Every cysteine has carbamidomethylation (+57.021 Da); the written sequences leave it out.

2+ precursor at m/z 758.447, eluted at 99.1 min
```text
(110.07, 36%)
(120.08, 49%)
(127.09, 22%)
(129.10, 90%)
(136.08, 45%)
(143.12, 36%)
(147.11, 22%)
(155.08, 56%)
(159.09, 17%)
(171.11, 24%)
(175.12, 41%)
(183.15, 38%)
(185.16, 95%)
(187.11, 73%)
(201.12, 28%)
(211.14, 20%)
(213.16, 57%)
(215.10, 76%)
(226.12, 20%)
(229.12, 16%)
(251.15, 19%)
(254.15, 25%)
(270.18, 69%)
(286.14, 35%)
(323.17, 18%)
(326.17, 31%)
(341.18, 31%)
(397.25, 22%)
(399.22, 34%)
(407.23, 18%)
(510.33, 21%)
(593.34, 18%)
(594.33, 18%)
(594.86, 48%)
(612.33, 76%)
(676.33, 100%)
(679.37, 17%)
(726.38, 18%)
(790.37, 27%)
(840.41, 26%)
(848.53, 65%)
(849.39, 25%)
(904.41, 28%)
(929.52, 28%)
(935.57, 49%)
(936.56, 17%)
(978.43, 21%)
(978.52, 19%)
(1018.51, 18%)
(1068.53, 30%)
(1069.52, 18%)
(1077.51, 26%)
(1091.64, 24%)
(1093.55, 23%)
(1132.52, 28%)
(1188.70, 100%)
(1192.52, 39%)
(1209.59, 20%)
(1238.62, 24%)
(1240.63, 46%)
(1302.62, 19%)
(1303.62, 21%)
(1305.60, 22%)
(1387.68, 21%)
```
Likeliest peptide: DVIPGVSPQILHIK (0.99)
PTMs: none
Monoisotopic mass: 1514.8821 Da
Matched intensity: 31%
Bonds covered: 8 of 13
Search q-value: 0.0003
From protein: Phosphoinositide phospholipase C (MEDL_67255, A0A8S3VD46)
Position in protein: 473-486
Organism: Mytilus edulis
Order taken from the database: D1-V2, G5-V6, P8-I10, H12-I13
Labelled peaks: 110.07 is imm(H), 129.10 is y1-H2O, 147.11 is y1, 187.11 is a2, 215.10 is b2, 254.15 is internal-PGV, 341.18 is internal-PGVS, 397.25 is y3, 407.23 is b4-H2O, 510.33 is y4, 594.86 is y11²⁺, 848.53 is y7, 935.57 is y8, 1091.64 is y10, 1188.70 is y11
Probably mixed in: VLGLDINNPGDM(ox)LK, charge 2, m/z 757.90; its peaks: 213.16 is b2, 270.18 is b3, 676.33 is y6, 790.37 is y7, 904.41 is y8, 1132.52 is y10, 1302.62 is y12

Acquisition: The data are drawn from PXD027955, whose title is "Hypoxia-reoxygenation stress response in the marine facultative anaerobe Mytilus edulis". Material from Mytilus edulis was analysed. Digestion of the proteins employed trypsin. Measurements were performed with Q Exactive as the instrument.